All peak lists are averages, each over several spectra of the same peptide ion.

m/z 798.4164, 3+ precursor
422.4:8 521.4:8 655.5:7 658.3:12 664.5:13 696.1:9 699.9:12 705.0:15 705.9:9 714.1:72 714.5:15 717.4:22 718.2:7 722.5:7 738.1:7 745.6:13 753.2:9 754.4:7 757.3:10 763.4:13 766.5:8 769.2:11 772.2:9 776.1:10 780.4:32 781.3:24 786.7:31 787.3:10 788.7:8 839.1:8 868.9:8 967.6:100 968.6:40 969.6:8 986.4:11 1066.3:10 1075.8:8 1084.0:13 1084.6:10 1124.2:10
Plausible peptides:
  LIDSTKPEANSGNVYSPVVFQK (prob. 0.90)
Modified residues: none
Molecular formula: C107H169N27O35
Monoisotopic mass: 2392.2274 Da
Intensity explained: 57%
Protein match: Uncharacterized but2-like protein C27D7.11c (SPAC27D7.11c, O42665)
Protein positions: 319-340
Residues the ladder does not order: D3-K6, P7-N13, Y15-S16, P17-V18, F20-Q21
Peaks accounted for:
y8 967.6
b14^2 714.1
y8 M+1 968.6
b15-H2O^2 or b15-NH3^2 786.7
y6 717.4
b14-H2O^2 705.0
b13^2 664.5
y20^2 1084.0
b6 658.3
b19^2 986.4
b21^2 1124.2
y3 422.4
b16^2 839.1
y16^2 868.9
y4 521.4

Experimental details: Organism of origin: Schizosaccharomyces pombe. Ion dissociation was performed by CID. Fragments were measured at unit resolution, so match them within 0.5 m/z.